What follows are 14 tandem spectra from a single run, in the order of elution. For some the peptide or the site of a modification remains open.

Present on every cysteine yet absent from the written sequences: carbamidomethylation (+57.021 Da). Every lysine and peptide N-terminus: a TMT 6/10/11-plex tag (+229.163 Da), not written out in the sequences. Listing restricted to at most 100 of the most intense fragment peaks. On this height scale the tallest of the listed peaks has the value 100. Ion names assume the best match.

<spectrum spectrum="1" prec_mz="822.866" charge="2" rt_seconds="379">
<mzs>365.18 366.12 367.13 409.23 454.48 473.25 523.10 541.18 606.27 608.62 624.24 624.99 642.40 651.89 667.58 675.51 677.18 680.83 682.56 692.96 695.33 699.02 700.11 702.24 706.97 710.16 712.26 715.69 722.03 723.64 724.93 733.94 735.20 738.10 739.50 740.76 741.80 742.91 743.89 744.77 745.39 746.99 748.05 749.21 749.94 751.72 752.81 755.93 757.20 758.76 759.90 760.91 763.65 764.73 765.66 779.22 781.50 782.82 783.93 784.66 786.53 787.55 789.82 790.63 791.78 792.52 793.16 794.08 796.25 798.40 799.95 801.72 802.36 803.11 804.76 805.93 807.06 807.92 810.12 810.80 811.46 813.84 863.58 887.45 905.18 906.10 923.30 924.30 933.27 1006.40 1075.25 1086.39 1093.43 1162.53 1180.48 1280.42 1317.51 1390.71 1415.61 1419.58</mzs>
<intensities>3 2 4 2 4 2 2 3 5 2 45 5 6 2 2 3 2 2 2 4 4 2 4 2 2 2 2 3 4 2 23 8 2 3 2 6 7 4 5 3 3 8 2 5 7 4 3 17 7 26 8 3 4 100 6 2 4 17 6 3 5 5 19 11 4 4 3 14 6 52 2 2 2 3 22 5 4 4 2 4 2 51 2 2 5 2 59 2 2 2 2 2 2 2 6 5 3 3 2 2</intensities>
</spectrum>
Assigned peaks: 367.13 (b1+), 409.23 (y3+), 541.18 (b3+), 624.24 (b4-H3PO4+), 695.33 (y6-NH3+), 712.26 (y6+), 813.84 (p-H2O++), 923.30 (y8+), 924.30 (y8+ isotope), 1006.40 (y9-H3PO4+), 1086.39 (y9-H2O+), 1093.43 (y10-H3PO4+), 1180.48 (y11-H3PO4+)
Assignment: HSST(ph)PNSSEFSR
Conf.: 98%

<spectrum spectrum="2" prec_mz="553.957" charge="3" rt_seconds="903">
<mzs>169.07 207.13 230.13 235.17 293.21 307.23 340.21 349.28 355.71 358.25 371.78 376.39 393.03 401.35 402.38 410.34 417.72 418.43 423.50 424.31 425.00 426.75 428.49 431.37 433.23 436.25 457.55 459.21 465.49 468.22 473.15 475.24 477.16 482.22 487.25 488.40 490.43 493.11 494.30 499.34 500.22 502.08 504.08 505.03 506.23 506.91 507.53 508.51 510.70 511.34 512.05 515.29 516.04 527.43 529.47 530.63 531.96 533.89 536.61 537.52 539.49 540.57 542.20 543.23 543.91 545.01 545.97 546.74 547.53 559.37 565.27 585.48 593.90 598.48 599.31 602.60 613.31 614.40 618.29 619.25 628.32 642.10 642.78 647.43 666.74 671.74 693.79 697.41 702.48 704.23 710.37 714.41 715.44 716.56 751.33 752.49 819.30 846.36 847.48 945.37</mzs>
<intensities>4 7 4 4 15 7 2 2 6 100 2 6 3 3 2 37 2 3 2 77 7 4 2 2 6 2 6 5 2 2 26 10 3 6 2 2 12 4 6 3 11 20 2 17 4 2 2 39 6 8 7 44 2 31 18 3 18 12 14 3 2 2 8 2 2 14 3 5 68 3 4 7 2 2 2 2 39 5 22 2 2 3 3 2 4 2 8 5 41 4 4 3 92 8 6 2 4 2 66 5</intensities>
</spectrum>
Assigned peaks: 358.25 (y6++ or y1-H2O+), 376.39 (y1+), 424.31 (b6-H3PO4++), 473.15 (b7-H3PO4++ or b6++), 475.24 (y8++), 490.43 (y3+), 500.22 (b3-H3PO4+), 508.51 (b8-H3PO4++), 511.34 (b2+), 529.47 (y4-H2O+), 530.63 (y4-H2O+ isotope), 531.96 (y9++), 547.53 (y4+), 593.90 (b11-H3PO4++), 613.31 (b4-H3PO4+), 618.29 (y5+), 619.25 (y5+ isotope), 710.37 (b5-H3PO4+), 715.44 (y6+), 716.56 (y6+ isotope), 847.48 (b6-H3PO4+)
Assignment: S(ph)NSLPHPAGGGK
Conf.: 65%
Competing matches: SNS(ph)LPHPAGGGK (35%)
The peaks do not settle the modification site.

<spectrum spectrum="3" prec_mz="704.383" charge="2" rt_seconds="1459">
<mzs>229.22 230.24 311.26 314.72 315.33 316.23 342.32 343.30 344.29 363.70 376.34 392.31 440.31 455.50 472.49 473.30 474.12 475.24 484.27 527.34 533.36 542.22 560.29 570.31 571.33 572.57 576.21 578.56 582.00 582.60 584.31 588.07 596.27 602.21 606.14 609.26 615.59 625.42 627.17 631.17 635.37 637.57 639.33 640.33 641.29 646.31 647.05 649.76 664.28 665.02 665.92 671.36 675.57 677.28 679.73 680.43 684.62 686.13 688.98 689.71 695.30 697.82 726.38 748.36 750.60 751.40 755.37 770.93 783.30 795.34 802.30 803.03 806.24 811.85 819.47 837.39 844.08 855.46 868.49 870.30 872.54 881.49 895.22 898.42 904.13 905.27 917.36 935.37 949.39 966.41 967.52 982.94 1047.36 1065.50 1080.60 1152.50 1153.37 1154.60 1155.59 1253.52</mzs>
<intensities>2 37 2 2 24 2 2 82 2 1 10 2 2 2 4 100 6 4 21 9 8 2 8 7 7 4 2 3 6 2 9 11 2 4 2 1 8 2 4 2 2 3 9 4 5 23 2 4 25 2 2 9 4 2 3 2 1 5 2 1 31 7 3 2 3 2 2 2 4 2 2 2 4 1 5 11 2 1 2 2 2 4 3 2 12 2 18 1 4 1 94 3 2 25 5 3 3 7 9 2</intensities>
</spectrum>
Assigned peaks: 315.33 (a1+), 343.30 (b1+), 376.34 (y1+), 473.30 (y2+), 474.12 (y2+ isotope), 484.27 (y8-H3PO4++), 527.34 (b3+), 533.36 (y8++), 560.29 (y3+), 584.31 (b4+), 639.33 (y4-H2O+), 695.30 (p-H2O++), 726.38 (y5-H3PO4+), 837.39 (b7-H3PO4+), 881.49 (y6+), 917.36 (b7-H2O+), 967.52 (y8-H3PO4+), 1065.50 (y8+)
Assignment: LPSGS(ph)PSPK
Conf.: 70%
Competing matches: LPSGSPS(ph)PK (25%)
The peaks do not settle the modification site.

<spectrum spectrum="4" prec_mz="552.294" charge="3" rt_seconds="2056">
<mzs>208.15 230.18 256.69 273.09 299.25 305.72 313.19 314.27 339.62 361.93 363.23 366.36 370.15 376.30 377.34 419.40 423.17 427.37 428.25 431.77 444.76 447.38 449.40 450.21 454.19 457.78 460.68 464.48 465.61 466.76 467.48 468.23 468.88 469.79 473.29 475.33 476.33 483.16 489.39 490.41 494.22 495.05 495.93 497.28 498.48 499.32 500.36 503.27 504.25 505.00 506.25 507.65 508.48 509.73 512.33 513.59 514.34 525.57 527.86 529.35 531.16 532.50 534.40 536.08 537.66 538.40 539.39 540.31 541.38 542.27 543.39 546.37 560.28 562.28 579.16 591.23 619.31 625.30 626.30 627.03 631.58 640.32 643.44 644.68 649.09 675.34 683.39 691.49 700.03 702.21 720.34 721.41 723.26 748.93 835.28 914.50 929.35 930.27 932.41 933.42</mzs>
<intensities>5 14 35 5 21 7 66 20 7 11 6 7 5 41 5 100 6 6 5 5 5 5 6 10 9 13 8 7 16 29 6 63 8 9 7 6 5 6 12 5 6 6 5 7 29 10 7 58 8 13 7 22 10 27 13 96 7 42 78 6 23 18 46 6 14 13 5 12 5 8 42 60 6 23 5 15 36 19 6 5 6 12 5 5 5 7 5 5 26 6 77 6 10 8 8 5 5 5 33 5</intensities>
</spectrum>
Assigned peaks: 256.69 (b3-H3PO4++), 313.19 (b4-H3PO4++), 361.93 (b5-H3PO4++ or b4++), 376.30 (y1+), 377.34 (y1+ isotope), 419.40 (b6-H3PO4++), 466.76 (y6++), 468.23 (b6++), 469.79 (b7-H3PO4++), 498.48 (b8-H3PO4++), 509.73 (b7-H2O++), 512.33 (b3-H3PO4+), 538.40 (b8-H2O++), 546.37 (p-H2O+++), 562.28 (y2+), 591.23 (b9-H3PO4++), 619.31 (y3+), 625.30 (b4-H3PO4+), 626.30 (b4-H3PO4+ isotope), 640.32 (b9++), 720.34 (y4+), 721.41 (y4+ isotope), 723.26 (b4+), 835.28 (y5+), 932.41 (y6+), 933.42 (y6+ isotope)
Assignment: RGS(ph)LPDTGWK
Conf.: 99%

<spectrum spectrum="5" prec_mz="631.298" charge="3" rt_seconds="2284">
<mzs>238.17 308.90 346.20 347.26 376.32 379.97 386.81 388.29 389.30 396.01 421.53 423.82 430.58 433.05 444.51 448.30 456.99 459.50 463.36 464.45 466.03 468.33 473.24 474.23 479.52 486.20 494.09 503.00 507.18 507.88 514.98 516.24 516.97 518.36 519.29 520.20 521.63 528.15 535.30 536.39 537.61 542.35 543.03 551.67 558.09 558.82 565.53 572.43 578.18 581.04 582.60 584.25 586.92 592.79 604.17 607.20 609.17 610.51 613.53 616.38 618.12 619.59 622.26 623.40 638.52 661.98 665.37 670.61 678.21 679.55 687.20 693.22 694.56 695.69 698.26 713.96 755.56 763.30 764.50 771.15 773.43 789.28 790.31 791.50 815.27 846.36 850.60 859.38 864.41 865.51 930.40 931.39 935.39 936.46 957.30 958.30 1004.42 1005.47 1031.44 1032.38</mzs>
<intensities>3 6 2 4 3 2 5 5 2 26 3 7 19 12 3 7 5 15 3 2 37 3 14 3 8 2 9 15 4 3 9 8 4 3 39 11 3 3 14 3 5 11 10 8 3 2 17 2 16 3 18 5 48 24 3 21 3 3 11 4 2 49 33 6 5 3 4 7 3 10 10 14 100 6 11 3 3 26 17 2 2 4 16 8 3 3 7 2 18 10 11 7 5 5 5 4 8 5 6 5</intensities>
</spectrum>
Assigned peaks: 388.29 (b2+), 396.01 (y8++), 448.30 (y4+), 466.03 (y10-H3PO4++), 503.00 (b8-H3PO4++), 514.98 (y10++), 519.29 (b3+), 520.20 (b3+ isotope), 535.30 (y5+), 536.39 (y5+ isotope), 565.53 (y11++), 586.92 (b10-H3PO4++), 616.38 (b4+), 622.26 (y6+), 623.40 (y6+ isotope), 679.55 (b11++), 687.20 (y13++), 693.22 (y7+), 763.30 (b5+), 790.31 (y8+), 791.50 (y8+ isotope), 864.41 (b6+), 865.51 (b6+ isotope), 930.40 (y10-H3PO4+), 931.39 (y10-H3PO4+ isotope), 935.39 (b7+), 957.30 (y9+), 1004.42 (b8-H3PO4+), 1005.47 (b8-H3PO4+ isotope), 1031.44 (y11-H3PO4+), 1032.38 (y11-H3PO4+ isotope)
Assignment: SAMPFTAS(ph)PASSTTAR
Conf.: 99%

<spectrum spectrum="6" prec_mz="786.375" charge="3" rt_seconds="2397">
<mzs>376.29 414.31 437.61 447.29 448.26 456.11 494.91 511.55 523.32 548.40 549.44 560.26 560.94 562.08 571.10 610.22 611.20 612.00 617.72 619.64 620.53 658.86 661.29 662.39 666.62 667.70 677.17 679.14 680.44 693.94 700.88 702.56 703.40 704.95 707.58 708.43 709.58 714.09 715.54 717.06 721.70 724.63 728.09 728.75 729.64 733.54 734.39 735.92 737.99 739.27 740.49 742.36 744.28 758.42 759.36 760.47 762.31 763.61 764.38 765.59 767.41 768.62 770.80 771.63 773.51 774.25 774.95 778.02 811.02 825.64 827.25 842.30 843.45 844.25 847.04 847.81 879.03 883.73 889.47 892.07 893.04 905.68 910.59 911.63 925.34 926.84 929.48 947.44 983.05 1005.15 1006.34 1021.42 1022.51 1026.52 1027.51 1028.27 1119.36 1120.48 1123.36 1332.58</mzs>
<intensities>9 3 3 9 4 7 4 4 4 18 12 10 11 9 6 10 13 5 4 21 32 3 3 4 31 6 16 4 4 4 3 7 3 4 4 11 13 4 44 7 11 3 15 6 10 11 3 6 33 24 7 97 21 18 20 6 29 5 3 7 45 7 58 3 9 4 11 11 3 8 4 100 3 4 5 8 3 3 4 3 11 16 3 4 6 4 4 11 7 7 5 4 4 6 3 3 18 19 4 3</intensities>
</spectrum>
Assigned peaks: 376.29 (y1+), 447.29 (y2+), 548.40 (y3+), 560.26 (b8++ or b9-H3PO4++), 610.22 (b4-H3PO4+), 619.64 (y9++), 661.29 (y4+), 666.62 (b10++), 677.17 (y10++), 728.09 (y12-H3PO4++), 733.54 (y11++), 758.42 (y5+), 825.64 (y13++), 905.68 (b14++), 925.34 (y6+), 1026.52 (y7+), 1027.51 (y7+ isotope), 1119.36 (b8+)
Assignment: SHSS(ph)PSLNPDTS(ph)PITAK
Conf.: 40%
Competing matches: S(ph)HSSPSLNPDTS(ph)PITAK (35%); SHS(ph)SPSLNPDTS(ph)PITAK (20%); SHSSPS(ph)LNPDTS(ph)PITAK (5%)
The peaks do not settle the modification site.

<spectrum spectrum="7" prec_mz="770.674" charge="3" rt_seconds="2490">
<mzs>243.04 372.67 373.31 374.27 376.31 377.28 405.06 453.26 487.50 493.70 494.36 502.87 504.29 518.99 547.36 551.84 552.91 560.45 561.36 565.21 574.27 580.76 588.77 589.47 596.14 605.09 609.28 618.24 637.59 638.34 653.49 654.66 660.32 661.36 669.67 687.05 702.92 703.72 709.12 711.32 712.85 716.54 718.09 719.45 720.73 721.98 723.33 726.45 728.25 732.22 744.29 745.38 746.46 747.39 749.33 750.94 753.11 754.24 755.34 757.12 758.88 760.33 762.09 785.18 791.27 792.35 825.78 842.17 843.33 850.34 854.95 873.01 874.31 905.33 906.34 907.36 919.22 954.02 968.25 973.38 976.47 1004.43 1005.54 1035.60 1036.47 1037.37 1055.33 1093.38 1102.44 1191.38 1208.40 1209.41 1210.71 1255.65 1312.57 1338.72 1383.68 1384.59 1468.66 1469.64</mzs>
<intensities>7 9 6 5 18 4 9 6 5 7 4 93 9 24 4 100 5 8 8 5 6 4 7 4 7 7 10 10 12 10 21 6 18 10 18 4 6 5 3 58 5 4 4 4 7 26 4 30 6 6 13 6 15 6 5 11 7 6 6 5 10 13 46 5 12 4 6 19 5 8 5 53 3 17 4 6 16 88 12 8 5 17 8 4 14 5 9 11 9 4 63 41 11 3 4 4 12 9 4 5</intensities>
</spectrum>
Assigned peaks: 372.67 (y6-H3PO4++), 376.31 (y1+), 377.28 (y1+ isotope), 502.87 (y8-H3PO4++), 504.29 (y2+), 518.99 (b9++), 547.36 (b10++), 551.84 (y8++), 560.45 (y9-H3PO4++), 588.77 (y10-H3PO4++), 609.28 (y9++), 618.24 (y4+), 637.59 (y10++), 653.49 (b12++), 660.32 (b6+), 661.36 (b6+ isotope), 711.32 (y12-H3PO4++), 744.29 (y6-H3PO4+), 745.38 (y6-H3PO4+ isotope), 760.33 (y12++), 785.18 (y5+), 791.27 (b7+), 792.35 (b7+ isotope), 825.78 (y13++), 842.17 (y6+), 843.33 (y6+ isotope), 854.95 (b17-H3PO4++), 905.33 (b8+), 906.34 (b8+ isotope), 907.36 (y7-H3PO4+), 919.22 (b18-H3PO4++), 968.25 (b18++), 1004.43 (y8-H3PO4+), 1036.47 (b9+), 1037.37 (b9+ isotope), 1093.38 (b10+), 1102.44 (y8+), 1208.40 (b11+), 1209.41 (b11+ isotope), 1468.66 (b13+)
Assignment: MGGGGAMNMGDPYGS(ph)GGQK
Conf.: 99%

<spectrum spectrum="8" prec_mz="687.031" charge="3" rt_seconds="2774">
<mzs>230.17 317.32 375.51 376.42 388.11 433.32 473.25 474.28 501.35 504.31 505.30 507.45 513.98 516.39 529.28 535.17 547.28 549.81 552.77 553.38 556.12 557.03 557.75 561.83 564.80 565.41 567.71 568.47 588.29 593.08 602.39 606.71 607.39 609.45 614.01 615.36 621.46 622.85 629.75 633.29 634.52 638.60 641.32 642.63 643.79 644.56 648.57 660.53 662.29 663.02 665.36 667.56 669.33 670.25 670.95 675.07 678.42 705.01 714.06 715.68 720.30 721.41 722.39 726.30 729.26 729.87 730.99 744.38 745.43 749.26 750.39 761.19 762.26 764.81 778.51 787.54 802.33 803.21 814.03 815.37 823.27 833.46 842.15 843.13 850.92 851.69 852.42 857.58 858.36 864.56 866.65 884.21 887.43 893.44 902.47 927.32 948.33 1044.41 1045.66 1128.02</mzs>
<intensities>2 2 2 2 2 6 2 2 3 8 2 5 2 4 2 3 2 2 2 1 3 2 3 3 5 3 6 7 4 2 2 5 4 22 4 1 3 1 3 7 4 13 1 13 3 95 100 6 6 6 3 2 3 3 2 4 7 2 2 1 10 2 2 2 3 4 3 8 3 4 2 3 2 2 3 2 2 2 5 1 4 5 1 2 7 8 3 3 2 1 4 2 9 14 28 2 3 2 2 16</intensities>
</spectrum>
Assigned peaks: 433.32 (y2+), 501.35 (b3+), 504.31 (y3+), 505.30 (y3+ isotope), 507.45 (b8-H3PO4++), 564.80 (b9-H3PO4++), 588.29 (b4+), 609.45 (y9++), 621.46 (b10-H3PO4++), 633.29 (y4+), 720.30 (y5+), 721.41 (y5+ isotope), 729.26 (b12-H3PO4++), 744.38 (b6-H3PO4+), 745.43 (b6-H3PO4+ isotope), 778.51 (b12++), 787.54 (y13-H3PO4++), 833.46 (y6+), 948.33 (y7+)
Assignment: SALSSS(ph)LRDLSEAGK
Conf.: 90%
Competing matches: SALSS(ph)SLRDLSEAGK (5%)
The peaks do not settle the modification site.

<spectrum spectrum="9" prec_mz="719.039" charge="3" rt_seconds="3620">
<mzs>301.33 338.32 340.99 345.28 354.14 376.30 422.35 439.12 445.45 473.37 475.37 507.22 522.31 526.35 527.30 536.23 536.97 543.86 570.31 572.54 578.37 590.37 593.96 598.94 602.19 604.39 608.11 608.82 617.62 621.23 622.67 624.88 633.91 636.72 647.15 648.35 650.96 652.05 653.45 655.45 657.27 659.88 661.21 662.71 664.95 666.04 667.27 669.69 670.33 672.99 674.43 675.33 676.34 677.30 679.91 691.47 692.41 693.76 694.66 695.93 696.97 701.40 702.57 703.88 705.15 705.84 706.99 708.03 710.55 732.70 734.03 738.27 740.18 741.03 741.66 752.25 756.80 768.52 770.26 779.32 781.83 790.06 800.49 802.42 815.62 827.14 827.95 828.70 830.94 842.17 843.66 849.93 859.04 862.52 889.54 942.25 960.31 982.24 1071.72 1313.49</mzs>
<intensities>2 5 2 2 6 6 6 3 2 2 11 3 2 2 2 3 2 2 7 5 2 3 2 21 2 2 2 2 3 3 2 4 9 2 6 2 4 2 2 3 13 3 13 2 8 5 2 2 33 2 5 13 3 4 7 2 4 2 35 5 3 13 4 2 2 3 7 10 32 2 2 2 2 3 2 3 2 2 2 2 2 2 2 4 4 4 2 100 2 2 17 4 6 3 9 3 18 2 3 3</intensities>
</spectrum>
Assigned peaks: 301.33 (b1+), 439.12 (y3+), 633.91 (y11++), 677.30 (y12++), 802.42 (b6+), 889.54 (b7+)
Assignment: APPPPISPTQLSDVSS(ph)PR
Conf.: 85%

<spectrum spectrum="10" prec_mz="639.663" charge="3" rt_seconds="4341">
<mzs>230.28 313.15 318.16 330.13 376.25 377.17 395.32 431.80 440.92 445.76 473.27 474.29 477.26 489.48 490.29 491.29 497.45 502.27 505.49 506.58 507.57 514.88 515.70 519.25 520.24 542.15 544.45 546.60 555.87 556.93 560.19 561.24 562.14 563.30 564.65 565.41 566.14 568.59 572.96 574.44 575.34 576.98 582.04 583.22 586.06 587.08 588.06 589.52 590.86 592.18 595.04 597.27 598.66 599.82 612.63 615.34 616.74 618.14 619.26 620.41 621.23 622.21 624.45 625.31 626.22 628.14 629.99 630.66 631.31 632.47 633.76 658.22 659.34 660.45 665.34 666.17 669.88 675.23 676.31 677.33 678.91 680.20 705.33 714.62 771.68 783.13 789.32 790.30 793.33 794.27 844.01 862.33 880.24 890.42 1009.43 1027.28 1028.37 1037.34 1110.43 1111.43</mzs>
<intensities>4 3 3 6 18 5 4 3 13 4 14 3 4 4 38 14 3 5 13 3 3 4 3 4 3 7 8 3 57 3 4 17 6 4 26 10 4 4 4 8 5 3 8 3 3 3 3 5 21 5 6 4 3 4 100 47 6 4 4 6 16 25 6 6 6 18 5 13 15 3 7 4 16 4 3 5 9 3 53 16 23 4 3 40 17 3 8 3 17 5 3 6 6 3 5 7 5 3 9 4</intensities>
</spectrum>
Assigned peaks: 376.25 (y1+), 377.17 (y1+ isotope), 440.92 (b6++), 445.76 (y6++), 473.27 (y2-NH3+), 474.29 (y2-NH3+ isotope), 490.29 (y2+), 491.29 (y2+ isotope), 505.49 (b7-H2O++), 519.25 (y7++), 555.87 (b8-H2O++), 561.24 (y3+), 562.14 (y3+ isotope), 564.65 (b8++), 612.63 (b9-H2O++), 621.23 (b9++), 659.34 (y4-NH3+), 660.45 (y4-NH3+ isotope), 665.34 (b11-H3PO4++), 669.88 (b10-H2O++), 676.31 (y4+), 677.33 (y4+ isotope), 678.91 (b10++), 680.20 (b4+), 714.62 (b11++), 771.68 (b12++), 793.33 (b5+), 794.27 (b5+ isotope), 890.42 (y6+), 1110.43 (b8-H2O+), 1111.43 (b8-H2O+ isotope)
Assignment: S(ph)APDISFTIDANK
Conf.: 99%

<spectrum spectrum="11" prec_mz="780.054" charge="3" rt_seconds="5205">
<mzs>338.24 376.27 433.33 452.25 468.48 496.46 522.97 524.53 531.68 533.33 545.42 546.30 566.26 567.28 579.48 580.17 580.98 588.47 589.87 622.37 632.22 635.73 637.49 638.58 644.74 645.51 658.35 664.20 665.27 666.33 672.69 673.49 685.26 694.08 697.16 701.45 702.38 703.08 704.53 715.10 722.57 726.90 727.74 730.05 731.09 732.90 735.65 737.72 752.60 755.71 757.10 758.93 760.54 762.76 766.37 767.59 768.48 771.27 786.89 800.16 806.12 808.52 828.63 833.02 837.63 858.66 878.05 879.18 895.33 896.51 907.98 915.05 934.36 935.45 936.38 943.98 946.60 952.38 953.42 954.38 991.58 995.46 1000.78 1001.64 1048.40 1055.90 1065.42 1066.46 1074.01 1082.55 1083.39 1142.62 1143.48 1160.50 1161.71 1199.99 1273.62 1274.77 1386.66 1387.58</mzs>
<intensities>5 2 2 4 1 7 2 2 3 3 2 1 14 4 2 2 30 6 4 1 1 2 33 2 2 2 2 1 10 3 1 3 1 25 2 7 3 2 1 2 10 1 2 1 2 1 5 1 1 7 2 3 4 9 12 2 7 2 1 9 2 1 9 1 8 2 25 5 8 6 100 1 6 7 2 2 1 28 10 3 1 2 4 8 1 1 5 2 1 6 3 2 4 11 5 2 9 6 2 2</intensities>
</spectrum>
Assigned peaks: 338.24 (y2+), 452.25 (y3+), 533.33 (y9++), 566.26 (y4+), 567.28 (y4+ isotope), 580.98 (b8++ or y10-H2O++), 588.47 (b9-H3PO4++), 589.87 (y10++), 637.49 (b9++), 644.74 (b10-H3PO4++), 665.27 (y5+), 666.33 (y5+ isotope), 673.49 (b11-H3PO4++), 694.08 (b10++), 722.57 (b11++), 766.37 (y6+), 828.63 (b13-H2O++), 837.63 (b13++), 878.05 (b14-H2O++), 895.33 (y7+), 934.36 (y8-H2O+), 952.38 (y8+), 953.42 (y8+ isotope), 995.46 (y17-H2O++), 1065.42 (y9+), 1066.46 (y9+ isotope), 1082.55 (b17++), 1160.50 (b8+), 1273.62 (b9+), 1274.77 (b9+ isotope)
Assignment: TVLDTS(ph)YALIGETVNNYR
Conf.: 60%
Competing matches: TVLDT(ph)SYALIGETVNNYR (35%)
The peaks do not settle the modification site.

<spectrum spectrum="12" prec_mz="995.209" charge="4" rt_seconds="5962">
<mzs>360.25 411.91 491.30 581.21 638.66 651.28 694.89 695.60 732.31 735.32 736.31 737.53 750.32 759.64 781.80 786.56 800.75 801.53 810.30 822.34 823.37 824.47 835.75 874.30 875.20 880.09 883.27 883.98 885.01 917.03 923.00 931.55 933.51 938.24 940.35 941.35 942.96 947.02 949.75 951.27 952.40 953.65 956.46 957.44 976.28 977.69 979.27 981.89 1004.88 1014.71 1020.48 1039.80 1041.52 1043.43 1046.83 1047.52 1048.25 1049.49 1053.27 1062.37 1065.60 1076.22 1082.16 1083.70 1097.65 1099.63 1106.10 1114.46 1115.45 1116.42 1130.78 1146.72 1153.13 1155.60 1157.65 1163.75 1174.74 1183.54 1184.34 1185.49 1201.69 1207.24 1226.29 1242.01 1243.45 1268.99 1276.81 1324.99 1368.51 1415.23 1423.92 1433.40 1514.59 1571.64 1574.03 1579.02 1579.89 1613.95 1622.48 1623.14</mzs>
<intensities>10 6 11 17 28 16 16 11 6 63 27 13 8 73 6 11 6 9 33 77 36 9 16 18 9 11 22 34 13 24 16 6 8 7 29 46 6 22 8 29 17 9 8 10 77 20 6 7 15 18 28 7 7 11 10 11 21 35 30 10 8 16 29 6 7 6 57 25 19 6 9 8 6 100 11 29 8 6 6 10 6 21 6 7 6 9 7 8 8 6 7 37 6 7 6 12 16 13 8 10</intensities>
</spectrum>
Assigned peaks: 360.25 (y4+), 411.91 (y8++), 491.30 (y5+), 694.89 (b8++), 735.32 (y7+), 736.31 (y7+ isotope), 759.64 (b9++), 810.30 (b10++), 822.34 (y8+), 823.37 (y8+ isotope), 835.75 (y16-H3PO4++ or y15++), 883.98 (b11++), 951.27 (y9+), 952.40 (y9+ isotope), 976.28 (b13++), 1014.71 (y19++), 1047.52 (b5+), 1048.25 (b15++), 1114.46 (y10+), 1115.45 (y10+ isotope), 1155.60 (b17++), 1183.54 (b18++), 1243.45 (y11+), 1514.59 (y14-H3PO4+), 1571.64 (y15-H3PO4+), 1579.02 (b24++), 1622.48 (b25++)
Assignment: EKPSFIDLETFNAGSDVGSDS(ph)EYESPFMGGAR
Conf.: 55%
Competing matches: EKPSFIDLETFNAGSDVGS(ph)DSEYESPFMGGAR (40%)
The peaks do not settle the modification site.

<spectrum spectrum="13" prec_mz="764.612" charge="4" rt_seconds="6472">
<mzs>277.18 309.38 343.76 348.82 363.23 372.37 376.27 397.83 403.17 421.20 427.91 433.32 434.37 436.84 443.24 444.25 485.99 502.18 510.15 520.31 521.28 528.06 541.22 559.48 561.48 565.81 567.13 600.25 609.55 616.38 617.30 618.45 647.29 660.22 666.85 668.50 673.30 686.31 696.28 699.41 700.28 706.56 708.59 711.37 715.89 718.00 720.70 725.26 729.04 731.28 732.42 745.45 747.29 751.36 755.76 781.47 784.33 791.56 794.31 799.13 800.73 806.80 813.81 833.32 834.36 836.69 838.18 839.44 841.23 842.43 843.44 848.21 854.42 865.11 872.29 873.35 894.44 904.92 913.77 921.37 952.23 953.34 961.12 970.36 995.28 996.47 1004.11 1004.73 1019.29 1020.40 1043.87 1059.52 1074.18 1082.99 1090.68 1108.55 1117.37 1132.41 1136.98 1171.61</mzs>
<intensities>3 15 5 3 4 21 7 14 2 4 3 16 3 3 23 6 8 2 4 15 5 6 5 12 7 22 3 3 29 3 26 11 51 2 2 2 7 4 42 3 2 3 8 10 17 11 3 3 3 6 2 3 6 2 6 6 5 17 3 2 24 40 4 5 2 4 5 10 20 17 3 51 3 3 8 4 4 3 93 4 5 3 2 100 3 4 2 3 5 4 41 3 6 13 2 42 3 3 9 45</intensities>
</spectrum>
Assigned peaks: 309.38 (y4++), 372.37 (y6-H3PO4++), 376.27 (y1+), 397.83 (b5++), 433.32 (y2+), 434.37 (y2+ isotope), 443.24 (b3-H3PO4+), 444.25 (b3-H3PO4+ isotope), 520.31 (y3+), 521.28 (y3+ isotope), 541.22 (b3+), 559.48 (y8++), 617.30 (y4+), 618.45 (y4+ isotope), 686.31 (y5-H3PO4+), 696.28 (b5-H3PO4+), 718.00 (b11++), 784.33 (y5+), 791.56 (b12++), 794.31 (b5+), 806.80 (y19+++), 841.23 (y6+), 848.21 (b13++), 894.44 (b7-H3PO4+), 913.77 (b14++ or y22+++), 970.36 (y7+), 1043.87 (b16++), 1082.99 (y17++), 1117.37 (y8+), 1136.98 (b18++)
Assignment: SGS(ph)PRPTEPTDFLMLFEGS(ph)PSGK
Conf.: 80%
Competing matches: S(ph)GSPRPTEPTDFLMLFEGS(ph)PSGK (15%)
The peaks do not settle the modification site.

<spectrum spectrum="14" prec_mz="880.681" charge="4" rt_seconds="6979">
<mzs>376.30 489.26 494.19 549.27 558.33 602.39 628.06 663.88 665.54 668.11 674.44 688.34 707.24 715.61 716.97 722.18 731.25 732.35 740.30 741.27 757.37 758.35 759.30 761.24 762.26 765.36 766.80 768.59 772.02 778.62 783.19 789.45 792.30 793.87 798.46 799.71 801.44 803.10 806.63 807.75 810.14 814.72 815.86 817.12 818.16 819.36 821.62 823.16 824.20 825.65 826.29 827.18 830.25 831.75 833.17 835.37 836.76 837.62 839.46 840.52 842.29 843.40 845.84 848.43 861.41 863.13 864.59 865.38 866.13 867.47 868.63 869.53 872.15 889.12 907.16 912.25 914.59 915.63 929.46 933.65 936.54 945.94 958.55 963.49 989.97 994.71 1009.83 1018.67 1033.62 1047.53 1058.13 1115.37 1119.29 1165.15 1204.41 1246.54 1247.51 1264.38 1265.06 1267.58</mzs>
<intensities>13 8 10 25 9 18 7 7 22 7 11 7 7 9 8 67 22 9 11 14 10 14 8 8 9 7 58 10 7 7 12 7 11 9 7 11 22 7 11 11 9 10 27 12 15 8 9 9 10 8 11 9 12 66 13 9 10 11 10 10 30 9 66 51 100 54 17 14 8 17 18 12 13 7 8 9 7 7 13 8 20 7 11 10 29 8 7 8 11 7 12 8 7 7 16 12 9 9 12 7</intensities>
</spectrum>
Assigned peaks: 376.30 (y1+), 602.39 (y3+), 722.18 (y10++), 731.25 (b5+), 732.35 (b5+ isotope), 758.35 (y5-H3PO4+), 759.30 (y5-H3PO4+ isotope), 765.36 (y11++), 845.84 (b14++), 889.12 (b15++), 929.46 (b7+), 1246.54 (b10+), 1247.51 (b10+ isotope)
Assignment: EGISDVVEGMELNSSITSQDVLMSS(ph)PEK
Conf.: 65%
Competing matches: EGISDVVEGMELNSSITSQDVLMS(ph)SPEK (20%)
The peaks do not settle the modification site.

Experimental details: The sample is from Homo sapiens. Recorded for this sample: strain: HEK293T; material: cells; extract: phosphopeptide enrichment (Fe-NTA); fraction: 6. enzyme=trypsin. MS2 spectra: CID, acquired on Orbitrap Fusion Lumos. Fragments were measured at unit resolution, so match them within 0.5 m/z.